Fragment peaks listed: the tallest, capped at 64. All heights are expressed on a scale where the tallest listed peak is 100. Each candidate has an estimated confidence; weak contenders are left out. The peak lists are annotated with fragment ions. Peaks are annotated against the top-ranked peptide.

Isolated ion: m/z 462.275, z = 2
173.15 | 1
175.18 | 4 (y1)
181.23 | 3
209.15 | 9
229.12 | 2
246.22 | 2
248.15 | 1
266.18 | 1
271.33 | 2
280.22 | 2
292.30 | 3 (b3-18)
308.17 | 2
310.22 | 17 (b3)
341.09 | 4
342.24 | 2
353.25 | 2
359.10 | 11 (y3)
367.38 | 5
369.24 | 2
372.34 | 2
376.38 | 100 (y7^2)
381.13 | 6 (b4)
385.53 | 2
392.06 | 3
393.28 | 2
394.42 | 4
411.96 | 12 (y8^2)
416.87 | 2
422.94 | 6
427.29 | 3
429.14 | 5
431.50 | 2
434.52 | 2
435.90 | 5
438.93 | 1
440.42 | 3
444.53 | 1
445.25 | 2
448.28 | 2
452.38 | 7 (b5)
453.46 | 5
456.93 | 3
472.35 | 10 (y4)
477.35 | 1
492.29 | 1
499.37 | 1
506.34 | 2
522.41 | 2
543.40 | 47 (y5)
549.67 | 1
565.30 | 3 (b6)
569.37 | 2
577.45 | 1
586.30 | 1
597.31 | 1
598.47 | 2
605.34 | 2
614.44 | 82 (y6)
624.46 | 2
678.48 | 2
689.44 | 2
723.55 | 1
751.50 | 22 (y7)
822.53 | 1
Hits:
* TAHAAIIAR - 0.99
Elemental formula: C40H70N14O11
Neutral mass: 922.535 Da
Order not fixed by the main ion series: I7-A8

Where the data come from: The sample: run type: fraction series; organism: Candidatus Nanohaloarchaeum antarcticus with Halorubrum lacusprofundi (enrichment co-culture); material: cells (whole cell protein extract); extract: SDS-PAGE gel slice, in-gel trypsin digest; fraction: gel slice 52-95 kDa. Digestion was done with trypsin. These spectra were measured on Orbitrap Fusion Lumos. Fragment masses are of low resolution, good to about 0.5 m/z.